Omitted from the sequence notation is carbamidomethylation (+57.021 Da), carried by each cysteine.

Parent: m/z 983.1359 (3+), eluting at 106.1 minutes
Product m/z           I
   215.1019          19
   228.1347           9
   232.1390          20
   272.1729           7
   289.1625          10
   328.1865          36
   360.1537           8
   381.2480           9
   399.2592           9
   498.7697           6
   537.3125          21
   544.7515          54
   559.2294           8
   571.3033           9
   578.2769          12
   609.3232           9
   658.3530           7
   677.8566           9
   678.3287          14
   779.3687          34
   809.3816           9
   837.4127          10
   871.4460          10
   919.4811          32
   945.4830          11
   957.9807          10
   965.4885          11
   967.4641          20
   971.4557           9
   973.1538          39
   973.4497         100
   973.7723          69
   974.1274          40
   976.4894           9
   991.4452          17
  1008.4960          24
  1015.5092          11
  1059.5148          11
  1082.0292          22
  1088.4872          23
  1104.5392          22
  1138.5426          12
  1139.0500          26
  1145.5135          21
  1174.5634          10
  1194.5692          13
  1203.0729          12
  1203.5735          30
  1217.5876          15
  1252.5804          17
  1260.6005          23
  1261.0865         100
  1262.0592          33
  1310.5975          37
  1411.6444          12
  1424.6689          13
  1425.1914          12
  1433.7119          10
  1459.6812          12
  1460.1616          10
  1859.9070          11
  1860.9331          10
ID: no peptide assigned

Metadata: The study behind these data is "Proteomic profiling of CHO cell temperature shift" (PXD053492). Taxonomy: Cricetulus griseus. The sample: strain: CHO-K1 (monoclonal antibody producing); material: cells; medium: SFM-II; treatment: temperature shift to 31 °C. Cleavage enzyme: trypsin. Spectra were acquired by HCD fragmentation; the instrument was Orbitrap Eclipse.